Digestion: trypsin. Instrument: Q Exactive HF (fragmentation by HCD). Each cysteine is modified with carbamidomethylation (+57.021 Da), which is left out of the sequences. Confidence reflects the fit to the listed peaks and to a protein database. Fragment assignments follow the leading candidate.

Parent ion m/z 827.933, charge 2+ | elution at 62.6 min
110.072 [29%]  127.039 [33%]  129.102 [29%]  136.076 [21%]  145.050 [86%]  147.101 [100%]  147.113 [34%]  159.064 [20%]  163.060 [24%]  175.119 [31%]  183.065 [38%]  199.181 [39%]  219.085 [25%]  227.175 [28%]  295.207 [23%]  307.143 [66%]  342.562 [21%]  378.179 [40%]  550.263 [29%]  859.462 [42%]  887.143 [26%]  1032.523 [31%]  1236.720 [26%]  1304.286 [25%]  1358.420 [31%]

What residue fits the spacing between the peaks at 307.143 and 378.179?
The gap comes to 71.036. The residue that fits is alanine (A), residue mass 71.037.

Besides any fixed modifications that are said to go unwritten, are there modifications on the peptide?
No.

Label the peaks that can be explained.
147.11  y1
307.14  y2
378.18  y3
550.26  y5
1032.52  y9
227.18  b2
859.46  b8
129.10  y1-H2O
199.18  a2
110.07  imm(H)

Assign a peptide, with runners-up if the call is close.
LLMGHAHVFVTAACK
Assignment confidence: very strong, 99%

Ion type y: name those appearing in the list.
y1, y2, y3, y5 and y9.